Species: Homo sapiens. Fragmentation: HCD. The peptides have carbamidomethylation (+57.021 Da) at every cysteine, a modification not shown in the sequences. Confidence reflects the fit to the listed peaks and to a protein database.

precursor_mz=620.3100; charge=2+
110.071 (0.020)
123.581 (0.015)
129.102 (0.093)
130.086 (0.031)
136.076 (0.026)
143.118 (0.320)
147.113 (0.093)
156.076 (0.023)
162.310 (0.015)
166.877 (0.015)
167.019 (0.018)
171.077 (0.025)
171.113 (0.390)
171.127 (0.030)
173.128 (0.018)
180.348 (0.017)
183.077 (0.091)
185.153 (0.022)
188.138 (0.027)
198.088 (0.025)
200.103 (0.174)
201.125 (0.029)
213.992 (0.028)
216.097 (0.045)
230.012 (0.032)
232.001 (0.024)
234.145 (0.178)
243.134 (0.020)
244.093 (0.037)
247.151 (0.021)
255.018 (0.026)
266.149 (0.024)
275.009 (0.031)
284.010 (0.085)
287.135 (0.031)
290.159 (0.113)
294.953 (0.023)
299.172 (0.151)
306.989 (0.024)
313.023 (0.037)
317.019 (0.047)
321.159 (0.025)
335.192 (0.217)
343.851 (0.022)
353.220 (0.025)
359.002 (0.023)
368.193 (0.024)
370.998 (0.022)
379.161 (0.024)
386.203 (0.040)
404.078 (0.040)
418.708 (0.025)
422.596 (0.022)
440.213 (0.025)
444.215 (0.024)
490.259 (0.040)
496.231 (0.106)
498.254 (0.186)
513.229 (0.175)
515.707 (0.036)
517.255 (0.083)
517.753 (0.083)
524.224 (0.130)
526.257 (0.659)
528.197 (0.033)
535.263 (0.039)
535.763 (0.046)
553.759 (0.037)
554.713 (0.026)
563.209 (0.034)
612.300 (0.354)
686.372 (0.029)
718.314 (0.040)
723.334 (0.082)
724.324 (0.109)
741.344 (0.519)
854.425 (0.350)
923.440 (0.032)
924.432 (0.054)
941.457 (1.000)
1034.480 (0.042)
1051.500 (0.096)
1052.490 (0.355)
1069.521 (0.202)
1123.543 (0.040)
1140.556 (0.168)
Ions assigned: 147.113 = y1, 234.145 = y2, 335.192 = y3, 498.254 = y4, 612.300 = y5, 741.344 = y6, 854.425 = y7, 941.457 = y8, 1069.521 = y9, 535.263 = y9 2+, 1140.556 = y10, 171.113 = b2, 299.172 = b3, 386.203 = b4, 129.102 = y1-H2O, 130.086 = y1-NH3, 723.334 = y6-H2O, 418.708 = y7-H2O 2+, 923.440 = y8-H2O, 924.432 = y8-NH3, 1051.500 = y9-H2O, 1052.490 = y9-NH3, 526.257 = y9-H2O 2+, 368.193 = b4-H2O, 143.118 = a2, 173.128 = SL-CO internal, 198.088 = QS-H2O internal, 200.103 = AQ internal, 201.125 = SL internal, 216.097 = QS internal, 243.134 = LE internal, 244.093 = EN internal, 287.135 = AQS internal, 379.161 = NYT internal, 136.076 = imm(Y), 535.763 = y9 2+ M+1
Peptide call: VAQSLENYTSK
Probability correct: 90%
Formula: C53H86N14O20; Theoretical neutral mass: 1238.6143 Da; Error: -7.1 ppm; Share of listed intensity explained: 74%; Cleavages seen: 10 of 10; Protein's organism: Homo sapiens